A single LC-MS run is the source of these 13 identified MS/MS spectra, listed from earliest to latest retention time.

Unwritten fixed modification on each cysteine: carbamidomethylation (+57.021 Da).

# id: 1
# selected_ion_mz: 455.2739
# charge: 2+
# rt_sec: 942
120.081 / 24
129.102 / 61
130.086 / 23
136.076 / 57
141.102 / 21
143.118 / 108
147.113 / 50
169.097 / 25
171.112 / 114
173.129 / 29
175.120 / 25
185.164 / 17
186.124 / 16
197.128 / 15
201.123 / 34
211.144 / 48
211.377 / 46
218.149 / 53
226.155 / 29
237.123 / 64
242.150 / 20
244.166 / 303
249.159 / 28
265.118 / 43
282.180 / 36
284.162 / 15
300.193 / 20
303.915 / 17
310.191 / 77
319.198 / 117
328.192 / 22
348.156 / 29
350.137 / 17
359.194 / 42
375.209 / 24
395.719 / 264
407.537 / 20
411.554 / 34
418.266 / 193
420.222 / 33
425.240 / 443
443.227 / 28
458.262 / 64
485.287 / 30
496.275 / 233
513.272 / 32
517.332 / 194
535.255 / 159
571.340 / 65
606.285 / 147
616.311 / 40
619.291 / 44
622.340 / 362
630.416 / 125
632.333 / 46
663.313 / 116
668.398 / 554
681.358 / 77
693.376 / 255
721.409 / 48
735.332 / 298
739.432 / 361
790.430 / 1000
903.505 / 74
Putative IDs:
  AVAPLVDPK (confidence 0.99)
Marked peaks:
- 129.102: y1-H2O
- 130.086: y1-NH3
- 143.118: a2
- 147.113: y1
- 171.112: b2
- 226.155: y2-H2O
- 242.150: b3
- 244.166: y2
- 282.180: int APL
- 359.194: y3
- 425.240: int PLVD
- 458.262: y4
- 571.340: y5
- 668.398: y6
- 739.432: y7

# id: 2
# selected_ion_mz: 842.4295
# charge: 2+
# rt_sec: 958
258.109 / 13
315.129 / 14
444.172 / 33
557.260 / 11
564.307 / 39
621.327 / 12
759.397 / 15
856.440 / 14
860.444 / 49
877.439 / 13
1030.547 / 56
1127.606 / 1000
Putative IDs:
  GEQELPGLTTEEKPR (confidence 0.90)
Marked peaks:
- 258.109: int EQ
- 315.129: b3
- 444.172: b4
- 557.260: b5
- 564.307: y10(2+)
- 759.397: y6
- 860.444: y7
- 1030.547: y9
- 1127.606: y10

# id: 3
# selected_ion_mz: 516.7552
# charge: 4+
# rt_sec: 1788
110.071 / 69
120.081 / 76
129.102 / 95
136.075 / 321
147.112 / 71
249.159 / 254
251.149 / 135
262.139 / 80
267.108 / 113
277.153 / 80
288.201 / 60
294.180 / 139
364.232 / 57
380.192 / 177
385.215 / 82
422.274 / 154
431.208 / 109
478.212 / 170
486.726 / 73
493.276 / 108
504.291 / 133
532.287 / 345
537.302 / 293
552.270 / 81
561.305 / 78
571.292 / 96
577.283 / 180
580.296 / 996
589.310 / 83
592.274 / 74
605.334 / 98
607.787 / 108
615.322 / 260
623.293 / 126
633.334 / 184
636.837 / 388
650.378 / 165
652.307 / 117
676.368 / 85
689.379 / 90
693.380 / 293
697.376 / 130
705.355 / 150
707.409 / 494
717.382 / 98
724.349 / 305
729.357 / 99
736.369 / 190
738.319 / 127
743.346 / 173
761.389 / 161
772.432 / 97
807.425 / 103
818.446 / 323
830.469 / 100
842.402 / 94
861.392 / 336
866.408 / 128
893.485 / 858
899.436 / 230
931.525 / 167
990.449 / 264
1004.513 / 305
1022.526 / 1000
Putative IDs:
  VREFTQAEIEHFVSEDK (confidence 0.99)
Marked peaks:
- 110.071: imm(H)
- 120.081: b2-NH3(2+)
- 129.102: y1-H2O
- 147.112: y1
- 262.139: y2
- 380.192: int IEH
- 385.215: b3
- 431.208: y7(2+)
- 478.212: y4
- 486.726: y8-H2O(2+)
- 504.291: a4
- 532.287: b4
- 552.270: y9(2+)
- 577.283: y5
- 605.334: a5
- 607.787: y10-H2O(2+)
- 615.322: b5-H2O
- 633.334: b5
- 652.307: y11(2+)
- 724.349: y6
- 761.389: b6
- 990.449: y8
Probable second peptide in the scan: YLIHEWGIDKFK [z=3] - b2 277.153, y2 294.180, y3 422.274, y4 537.302, y6 707.409, y7 893.485, b7 899.436, y8 1022.526

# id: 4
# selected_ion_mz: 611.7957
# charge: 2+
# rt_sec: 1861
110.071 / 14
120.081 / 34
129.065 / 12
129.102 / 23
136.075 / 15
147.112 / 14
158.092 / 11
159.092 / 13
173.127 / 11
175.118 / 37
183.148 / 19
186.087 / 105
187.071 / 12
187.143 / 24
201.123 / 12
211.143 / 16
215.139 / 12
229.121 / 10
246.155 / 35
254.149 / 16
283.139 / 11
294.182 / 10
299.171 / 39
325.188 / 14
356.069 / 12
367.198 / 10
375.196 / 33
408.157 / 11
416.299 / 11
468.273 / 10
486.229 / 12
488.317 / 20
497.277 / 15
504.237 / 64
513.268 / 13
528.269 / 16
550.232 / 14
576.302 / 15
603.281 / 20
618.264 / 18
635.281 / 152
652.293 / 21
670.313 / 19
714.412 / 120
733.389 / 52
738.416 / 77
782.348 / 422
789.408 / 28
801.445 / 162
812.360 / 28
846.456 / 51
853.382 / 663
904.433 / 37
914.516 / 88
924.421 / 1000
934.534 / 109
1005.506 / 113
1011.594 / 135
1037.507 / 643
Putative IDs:
  GQLAAFMEEAR (confidence 0.99)
Marked peaks:
- 120.081: imm(F)
- 158.092: a2
- 175.118: y1
- 186.087: b2
- 246.155: y2
- 299.171: b3
- 375.196: y3
- 408.157: int FME
- 486.229: y4-H2O
- 504.237: y4
- 603.281: parent-NH3(2+)
- 635.281: y5
- 782.348: y6
- 853.382: y7
- 924.421: y8
- 1037.507: y9

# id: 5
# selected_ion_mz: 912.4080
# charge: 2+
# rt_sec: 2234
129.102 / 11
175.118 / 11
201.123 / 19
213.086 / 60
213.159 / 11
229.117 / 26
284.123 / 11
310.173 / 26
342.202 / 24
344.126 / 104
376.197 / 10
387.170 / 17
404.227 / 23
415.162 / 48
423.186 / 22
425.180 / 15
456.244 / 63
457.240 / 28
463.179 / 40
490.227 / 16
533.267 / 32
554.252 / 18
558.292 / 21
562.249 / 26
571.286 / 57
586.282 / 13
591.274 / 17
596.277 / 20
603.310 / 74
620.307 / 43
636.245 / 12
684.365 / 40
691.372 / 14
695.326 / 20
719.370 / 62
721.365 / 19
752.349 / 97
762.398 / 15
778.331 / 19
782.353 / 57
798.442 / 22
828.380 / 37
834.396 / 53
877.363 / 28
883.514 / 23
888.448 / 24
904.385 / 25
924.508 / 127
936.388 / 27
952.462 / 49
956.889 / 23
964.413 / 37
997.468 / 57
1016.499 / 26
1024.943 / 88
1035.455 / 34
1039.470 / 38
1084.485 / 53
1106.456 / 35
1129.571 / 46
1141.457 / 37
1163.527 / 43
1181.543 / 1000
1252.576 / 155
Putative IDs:
  EVPDMAPSYDVSEWAK (confidence 0.99)
Marked peaks:
- 129.102: y1-H2O
- 201.123: a2
- 213.086: int PD
- 229.117: b2
- 344.126: int PDM
- 387.170: int MAPS
- 404.227: y3
- 415.162: int PDMA
- 423.186: b4-H2O
- 463.179: int PSYD
- 490.227: y8-H2O(2+)
- 533.267: y4
- 562.249: int PSYDV
- 591.274: y10(2+)
- 620.307: y5
- 719.370: y6
- 834.396: y7
- 997.468: y8
- 1084.485: y9
- 1163.527: y10-H2O
- 1181.543: y10
- 1252.576: y11

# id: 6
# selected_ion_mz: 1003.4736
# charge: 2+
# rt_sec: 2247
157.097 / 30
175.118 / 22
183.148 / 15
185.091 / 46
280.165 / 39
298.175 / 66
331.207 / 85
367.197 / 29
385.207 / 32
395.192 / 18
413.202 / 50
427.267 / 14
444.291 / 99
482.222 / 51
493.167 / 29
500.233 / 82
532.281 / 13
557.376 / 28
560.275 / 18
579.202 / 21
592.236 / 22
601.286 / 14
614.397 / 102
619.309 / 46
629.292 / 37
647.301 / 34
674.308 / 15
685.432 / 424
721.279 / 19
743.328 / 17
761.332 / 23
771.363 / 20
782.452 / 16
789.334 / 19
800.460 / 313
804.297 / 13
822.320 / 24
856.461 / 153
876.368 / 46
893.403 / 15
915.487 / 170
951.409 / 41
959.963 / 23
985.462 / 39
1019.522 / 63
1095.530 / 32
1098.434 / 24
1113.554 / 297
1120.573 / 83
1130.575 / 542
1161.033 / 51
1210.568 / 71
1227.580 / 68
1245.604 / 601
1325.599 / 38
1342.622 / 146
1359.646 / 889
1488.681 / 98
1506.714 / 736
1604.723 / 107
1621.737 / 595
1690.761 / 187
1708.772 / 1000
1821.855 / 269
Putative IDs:
  SPLSDFNDQSDDAGIIGVR (confidence 0.99)
Marked peaks:
- 157.097: a2
- 175.118: y1
- 185.091: b2
- 280.165: b3-H2O
- 298.175: b3
- 331.207: y3
- 367.197: b4-H2O
- 385.207: b4
- 413.202: int PLSD
- 427.267: y4-NH3
- 444.291: y4
- 482.222: b5-H2O
- 500.233: b5
- 557.376: y5
- 614.397: y6
- 619.309: a6
- 629.292: b6-H2O
- 647.301: b6
- 674.308: int PLSDFN
- 685.432: y7
- 743.328: b7-H2O
- 782.452: y8-H2O
- 800.460: y8
- 876.368: b8
- 915.487: y9
- 959.963: y18(2+)
- 1113.554: y11-NH3
- 1130.575: y11
- 1245.604: y12
- 1342.622: y13-NH3
- 1359.646: y13
- 1506.714: y14
- 1604.723: y15-NH3
- 1621.737: y15
- 1690.761: y16-H2O
- 1708.772: y16
- 1821.855: y17

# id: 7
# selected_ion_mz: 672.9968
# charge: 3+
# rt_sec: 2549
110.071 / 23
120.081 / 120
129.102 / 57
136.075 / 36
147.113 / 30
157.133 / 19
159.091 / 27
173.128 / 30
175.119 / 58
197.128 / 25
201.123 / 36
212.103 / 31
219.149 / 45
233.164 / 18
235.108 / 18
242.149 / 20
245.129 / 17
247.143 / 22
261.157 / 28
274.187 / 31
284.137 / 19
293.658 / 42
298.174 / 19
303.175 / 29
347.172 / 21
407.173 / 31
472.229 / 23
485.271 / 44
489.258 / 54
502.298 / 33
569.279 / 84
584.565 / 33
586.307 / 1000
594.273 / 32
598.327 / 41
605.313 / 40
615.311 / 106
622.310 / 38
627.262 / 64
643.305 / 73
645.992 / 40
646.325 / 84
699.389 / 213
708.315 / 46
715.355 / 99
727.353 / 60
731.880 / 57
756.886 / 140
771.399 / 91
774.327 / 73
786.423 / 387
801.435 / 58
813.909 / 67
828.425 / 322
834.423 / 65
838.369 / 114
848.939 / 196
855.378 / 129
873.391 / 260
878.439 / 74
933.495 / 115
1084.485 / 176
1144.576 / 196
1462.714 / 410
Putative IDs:
  VFCVHTEPNFSLPWQR (confidence 0.99)
Marked peaks:
- 110.071: imm(H)
- 120.081: imm(F)
- 159.091: imm(W)
- 173.128: int SL-CO
- 175.119: y1
- 201.123: int SL
- 212.103: int PN
- 219.149: a2
- 235.108: int FS
- 245.129: y3(2+)
- 247.143: b2
- 284.137: int PW
- 293.658: y4(2+)
- 298.174: int SLP
- 303.175: y2
- 407.173: b3
- 472.229: y3-NH3
- 489.258: y3
- 569.279: y4-NH3
- 586.307: y4
- 643.305: b5
- 699.389: y5
- 786.423: y6
- 855.378: b7-H2O
- 873.391: b7
- 933.495: y7
- 1084.485: b9
- 1144.576: y9

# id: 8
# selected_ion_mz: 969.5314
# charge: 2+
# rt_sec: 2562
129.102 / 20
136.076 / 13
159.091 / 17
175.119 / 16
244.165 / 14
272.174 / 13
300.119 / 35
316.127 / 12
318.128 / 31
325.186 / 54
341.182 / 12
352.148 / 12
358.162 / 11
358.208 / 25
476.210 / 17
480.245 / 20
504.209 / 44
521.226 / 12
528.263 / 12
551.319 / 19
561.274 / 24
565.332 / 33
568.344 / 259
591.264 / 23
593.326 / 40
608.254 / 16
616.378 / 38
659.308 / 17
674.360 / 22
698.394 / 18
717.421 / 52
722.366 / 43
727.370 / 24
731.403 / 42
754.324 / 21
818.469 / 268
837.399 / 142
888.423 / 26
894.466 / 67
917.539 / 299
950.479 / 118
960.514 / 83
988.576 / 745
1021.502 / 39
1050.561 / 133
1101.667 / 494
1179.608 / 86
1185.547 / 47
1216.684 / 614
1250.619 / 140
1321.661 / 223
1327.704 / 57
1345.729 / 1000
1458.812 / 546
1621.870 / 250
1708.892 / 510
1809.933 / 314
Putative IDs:
  KTSYLEDIAVTTGATLVR (confidence 0.99)
Marked peaks:
- 136.076: imm(Y)
- 175.119: y1
- 352.148: int TSY
- 358.162: int LED
- 480.245: b4
- 521.226: int YLED
- 565.332: a5
- 593.326: b5
- 616.378: y6
- 717.421: y7
- 722.366: b6
- 818.469: y8
- 837.399: b7
- 917.539: y9
- 950.479: b8
- 960.514: parent-H2O(2+)
- 988.576: y10
- 1021.502: b9
- 1101.667: y11
- 1216.684: y12
- 1327.704: y13-H2O
- 1345.729: y13
- 1458.812: y14
- 1621.870: y15
- 1708.892: y16
- 1809.933: y17

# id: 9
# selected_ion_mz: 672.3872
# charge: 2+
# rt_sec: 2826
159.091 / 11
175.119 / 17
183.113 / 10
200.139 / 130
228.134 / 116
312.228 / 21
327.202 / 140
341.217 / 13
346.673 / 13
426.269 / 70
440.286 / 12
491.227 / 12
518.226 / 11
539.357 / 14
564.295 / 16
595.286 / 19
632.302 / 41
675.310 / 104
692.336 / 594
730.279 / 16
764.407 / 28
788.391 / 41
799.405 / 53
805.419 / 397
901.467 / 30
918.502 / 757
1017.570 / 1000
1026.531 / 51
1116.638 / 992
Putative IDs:
  NIVVILPSFGER (confidence 0.99)
Marked peaks:
- 175.119: y1
- 200.139: a2
- 228.134: b2
- 312.228: int IVV
- 327.202: b3
- 346.673: y6(2+)
- 426.269: b4
- 491.227: y4-NH3
- 518.226: int PSFGE
- 539.357: b5
- 595.286: y5
- 675.310: y6-NH3
- 692.336: y6
- 788.391: y7-NH3
- 805.419: y7
- 918.502: y8
- 1017.570: y9
- 1116.638: y10

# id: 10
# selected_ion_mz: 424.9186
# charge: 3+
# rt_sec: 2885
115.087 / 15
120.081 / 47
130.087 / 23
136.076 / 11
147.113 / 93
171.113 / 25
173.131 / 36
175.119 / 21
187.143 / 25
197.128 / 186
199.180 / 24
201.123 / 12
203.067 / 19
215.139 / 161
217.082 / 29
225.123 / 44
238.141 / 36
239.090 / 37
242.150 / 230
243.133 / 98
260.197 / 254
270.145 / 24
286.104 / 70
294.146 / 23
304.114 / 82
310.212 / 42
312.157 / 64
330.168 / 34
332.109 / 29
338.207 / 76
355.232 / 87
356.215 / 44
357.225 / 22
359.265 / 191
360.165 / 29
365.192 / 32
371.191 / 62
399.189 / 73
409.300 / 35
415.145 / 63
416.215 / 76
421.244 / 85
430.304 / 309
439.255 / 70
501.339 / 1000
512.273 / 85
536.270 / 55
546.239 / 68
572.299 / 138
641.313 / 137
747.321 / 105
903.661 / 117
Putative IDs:
  EILTDSIAAVLK (confidence 0.99)
Marked peaks:
- 130.087: y1-NH3
- 147.113: y1
- 171.113: int AV
- 201.123: int SI
- 203.067: int DS
- 215.139: a2
- 217.082: int TD
- 225.123: b2-H2O
- 242.150: int AAV
- 243.133: b2
- 260.197: y2
- 286.104: int TDS-H2O
- 304.114: int TDS
- 312.157: int LTD-H2O
- 330.168: int LTD
- 338.207: b3-H2O
- 355.232: int IAAV
- 356.215: b3
- 359.265: y3
- 430.304: y4
- 439.255: b4-H2O
- 501.339: y5
- 641.313: b6-H2O

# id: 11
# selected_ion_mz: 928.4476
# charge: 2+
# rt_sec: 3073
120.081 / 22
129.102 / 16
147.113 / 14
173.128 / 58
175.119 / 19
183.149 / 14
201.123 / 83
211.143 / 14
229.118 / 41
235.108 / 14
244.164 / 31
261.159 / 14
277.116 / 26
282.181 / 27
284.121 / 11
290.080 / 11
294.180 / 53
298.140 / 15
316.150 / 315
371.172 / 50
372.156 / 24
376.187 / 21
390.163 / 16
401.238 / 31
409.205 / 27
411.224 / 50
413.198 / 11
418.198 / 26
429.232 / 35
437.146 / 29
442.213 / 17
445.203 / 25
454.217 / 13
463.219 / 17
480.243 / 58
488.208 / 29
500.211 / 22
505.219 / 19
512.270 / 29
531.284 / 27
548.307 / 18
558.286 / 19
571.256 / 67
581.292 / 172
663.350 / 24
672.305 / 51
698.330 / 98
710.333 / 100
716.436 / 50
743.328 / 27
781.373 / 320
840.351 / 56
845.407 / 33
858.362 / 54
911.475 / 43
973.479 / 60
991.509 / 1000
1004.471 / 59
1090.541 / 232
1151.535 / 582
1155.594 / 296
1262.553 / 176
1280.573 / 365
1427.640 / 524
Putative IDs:
  SLDLFECPIAETADFK (confidence 0.90)
Marked peaks:
- 120.081: imm(F)
- 129.102: y1-H2O
- 147.113: y1
- 173.128: a2
- 183.149: int PI-CO
- 201.123: b2
- 211.143: int PI
- 229.118: int LD
- 261.159: int LF
- 277.116: int FE
- 282.181: int PIA
- 290.080: int EC
- 294.180: y2
- 298.140: b3-H2O
- 316.150: b3
- 371.172: int CPI
- 376.187: int DLF
- 401.238: a4
- 409.205: y3
- 411.224: b4-H2O
- 429.232: b4
- 437.146: int FEC
- 442.213: int CPIA
- 463.219: y4-NH3
- 480.243: y4
- 512.270: int PIAET
- 558.286: b5-H2O
- 581.292: y5
- 710.333: y6
- 781.373: y7
- 991.509: y9
- 1151.535: y10
- 1262.553: y11-H2O
- 1280.573: y11
- 1427.640: y12

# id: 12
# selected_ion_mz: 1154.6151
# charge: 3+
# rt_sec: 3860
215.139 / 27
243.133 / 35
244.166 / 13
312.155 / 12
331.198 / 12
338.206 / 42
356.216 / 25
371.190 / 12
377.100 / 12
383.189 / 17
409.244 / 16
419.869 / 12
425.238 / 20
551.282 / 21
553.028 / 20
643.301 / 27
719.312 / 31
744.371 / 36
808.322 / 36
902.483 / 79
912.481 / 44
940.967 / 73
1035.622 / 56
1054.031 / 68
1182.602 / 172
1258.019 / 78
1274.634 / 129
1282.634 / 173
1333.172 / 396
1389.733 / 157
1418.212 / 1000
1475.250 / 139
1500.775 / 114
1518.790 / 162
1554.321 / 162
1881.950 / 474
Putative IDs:
  EILASLGLTSLEQLIGHADLLEQDKEATAASPK (confidence 0.90)
Marked peaks:
- 215.139: a2
- 243.133: b2
- 244.166: y2
- 331.198: y3
- 338.206: b3-H2O
- 356.216: b3
- 371.190: int LEQ
- 409.244: b4-H2O
- 902.483: y9
- 940.967: y18(2+)
- 1182.602: y22(2+)
- 1274.634: y12
- 1333.172: y25(2+)
- 1389.733: y26(2+)
- 1418.212: y27(2+)
- 1500.775: y14

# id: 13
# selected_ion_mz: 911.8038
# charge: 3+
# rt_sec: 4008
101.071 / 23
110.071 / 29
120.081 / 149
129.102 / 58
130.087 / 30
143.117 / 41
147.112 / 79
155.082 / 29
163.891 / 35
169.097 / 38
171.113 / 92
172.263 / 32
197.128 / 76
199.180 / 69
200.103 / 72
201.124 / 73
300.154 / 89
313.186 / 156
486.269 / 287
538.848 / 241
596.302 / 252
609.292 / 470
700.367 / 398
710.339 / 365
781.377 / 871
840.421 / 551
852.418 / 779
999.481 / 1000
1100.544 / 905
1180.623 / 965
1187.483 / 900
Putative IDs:
  QALATAGMLLGSTIASFTFAATGQNYK (confidence 0.90)
Marked peaks:
- 101.071: a1
- 120.081: imm(F)
- 129.102: y1-H2O
- 130.087: y1-NH3
- 143.117: int LG-CO
- 147.112: y1
- 171.113: int LG
- 200.103: b2
- 313.186: b3
- 596.302: b7-NH3
- 609.292: y5
- 710.339: y6
- 781.377: y7
- 840.421: b9-NH3
- 852.418: y8
- 999.481: y9
- 1100.544: y10

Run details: Biological source: Polytomella sp. SAG 198.80. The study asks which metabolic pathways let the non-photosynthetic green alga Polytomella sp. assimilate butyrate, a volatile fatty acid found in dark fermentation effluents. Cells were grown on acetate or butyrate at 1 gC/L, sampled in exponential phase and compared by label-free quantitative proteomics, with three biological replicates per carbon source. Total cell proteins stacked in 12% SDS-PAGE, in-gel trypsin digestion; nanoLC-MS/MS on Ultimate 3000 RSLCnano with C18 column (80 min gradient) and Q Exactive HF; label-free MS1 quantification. Enzyme: trypsin. MS/MS acquired on Q Exactive HF.